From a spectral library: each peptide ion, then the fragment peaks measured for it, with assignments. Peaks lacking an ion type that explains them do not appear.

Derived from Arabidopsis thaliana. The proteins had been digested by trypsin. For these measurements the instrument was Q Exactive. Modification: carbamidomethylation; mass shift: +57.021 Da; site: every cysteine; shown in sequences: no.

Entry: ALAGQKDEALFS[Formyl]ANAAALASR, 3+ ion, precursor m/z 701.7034
120.082 100 imm. F
157.134 27 a2
158.094 7 y1-17
175.120 22 y1
185.130 25 b2
186.089 9 int. GQ
245.125 7 y2-17
256.168 10 b3
257.126 9 int. AGQ
262.152 12 y2
263.105 6 int. FS[Formyl]
316.164 5 y3-17
333.191 19 y3
441.253 6 b5
446.275 27 y4
517.313 52 y5
588.350 88 y6
659.389 42 y7
756.408 9 y8-17
758.383 20 b15^2
773.432 47 y8
813.414 25 b8
827.448 8 y9-17
844.468 18 y9
884.453 50 b9
941.487 5 y10-18
942.473 20 y10-17
959.499 47 y10
979.531 5 b10-18
997.537 41 b10
1089.545 10 y11-17
1106.566 24 y11
1144.616 6 b11
Reliability: highly likely

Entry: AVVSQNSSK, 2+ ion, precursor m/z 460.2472
129.103 35 y1-18
130.087 11 y1-17
143.119 100 a2
147.113 21 y1
159.113 5 int. VS-28
171.114 52 b2
187.108 4 int. VS
202.084 3 int. NS
216.099 4 int. SQ
216.134 16 y2-18
234.146 79 y2
270.182 3 b3
321.178 9 y3
330.143 3 int. SQN
435.221 18 y4
546.257 11 y5-17
563.279 12 y5
632.300 3 y6-18
633.288 3 y6-17
650.314 81 y6
731.370 4 y7-18
749.381 84 y7
Reliability: almost certain